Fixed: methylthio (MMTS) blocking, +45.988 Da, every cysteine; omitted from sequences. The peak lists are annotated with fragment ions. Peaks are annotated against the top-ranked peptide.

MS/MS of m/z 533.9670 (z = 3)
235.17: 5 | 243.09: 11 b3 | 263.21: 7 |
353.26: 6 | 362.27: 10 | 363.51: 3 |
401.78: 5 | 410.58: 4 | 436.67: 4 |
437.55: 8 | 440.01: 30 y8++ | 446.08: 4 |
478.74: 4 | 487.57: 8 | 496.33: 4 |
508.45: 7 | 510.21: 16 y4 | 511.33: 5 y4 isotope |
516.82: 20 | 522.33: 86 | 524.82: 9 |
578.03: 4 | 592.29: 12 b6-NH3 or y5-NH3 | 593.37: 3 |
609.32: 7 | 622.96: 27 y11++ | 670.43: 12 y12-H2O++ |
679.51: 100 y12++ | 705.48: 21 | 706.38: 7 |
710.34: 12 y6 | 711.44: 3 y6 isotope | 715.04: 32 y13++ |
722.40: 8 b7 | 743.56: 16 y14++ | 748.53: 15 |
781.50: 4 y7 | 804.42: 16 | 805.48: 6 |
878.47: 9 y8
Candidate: NGAIRPLPATVFSEK
Chance of being right: 99%
PTMs: none
Monoisotopic mass: 1598.8780 Da
Error: +0.7 ppm
Matched intensity: 52%
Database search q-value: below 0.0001
Precursor neutral mass: 1598.879 Da
Order taken from the database: R5-L7, T10-V11, F12-K15

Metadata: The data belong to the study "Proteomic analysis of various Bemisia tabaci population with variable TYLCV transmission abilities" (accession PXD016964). This one is from Bemisia tabaci. Proteolytic enzyme: trypsin. Spectra were acquired on LTQ Orbitrap Velos. Fragments were measured at unit resolution, so match them within 0.5 m/z.